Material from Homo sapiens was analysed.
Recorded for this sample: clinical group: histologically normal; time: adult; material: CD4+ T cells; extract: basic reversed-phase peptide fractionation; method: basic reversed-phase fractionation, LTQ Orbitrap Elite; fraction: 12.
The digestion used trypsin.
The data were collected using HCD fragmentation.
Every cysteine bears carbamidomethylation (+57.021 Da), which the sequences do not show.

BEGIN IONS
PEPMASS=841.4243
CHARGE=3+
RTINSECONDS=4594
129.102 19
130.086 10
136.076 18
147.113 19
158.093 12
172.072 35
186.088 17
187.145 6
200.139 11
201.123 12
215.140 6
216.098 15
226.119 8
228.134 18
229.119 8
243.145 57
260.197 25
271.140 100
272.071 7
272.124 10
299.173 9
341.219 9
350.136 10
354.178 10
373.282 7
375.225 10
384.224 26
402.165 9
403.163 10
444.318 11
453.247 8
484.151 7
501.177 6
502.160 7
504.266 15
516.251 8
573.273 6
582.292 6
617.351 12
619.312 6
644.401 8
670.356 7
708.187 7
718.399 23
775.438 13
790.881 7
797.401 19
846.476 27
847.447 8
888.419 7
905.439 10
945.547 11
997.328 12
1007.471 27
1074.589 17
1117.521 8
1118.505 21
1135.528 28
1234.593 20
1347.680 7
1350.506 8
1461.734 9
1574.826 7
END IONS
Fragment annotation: y1-H2O (129.102), y1-NH3 (130.086), Imm-Y (136.076), y1 (147.113), b2 (172.072), internal TL-CO (187.145), internal LN-CO (200.139), internal LS (201.123), internal TL (215.140), internal SQ (216.098), internal LN (228.134), internal DL (229.119), a3 (243.145), y2 (260.197), b3 (271.140), internal LNL (341.219), internal ADY (350.136), y3 (375.225), b4 (384.224), internal SQAD (402.165), b5-H2O (453.247), y4 (504.266), b6-NH3 (582.292), y5 (617.351), b7 (670.356), y6 (718.399), y7 (847.447), y8 (1007.471), y9-H2O (1117.521), y9-NH3 (1118.505), y9 (1135.528), y10 (1234.593), y11 (1347.680), y12 (1461.734), y13 (1574.826)
Top candidate: (+43.01)-AGVLSQADYLNLVQCETLEDLK
Confidence: firm, 99%
Lower-ranked matches: none close
Monoisotopic mass: 2521.2370 Da; Intensity explained: 69%; Cleavages seen: 17 of 21; Protein match: V-type proton ATPase subunit d 1 (ATP6V0D1, P61421); Residues: 25-46; Taxon: Homo sapiens; Measured neutral mass: 2521.251 Da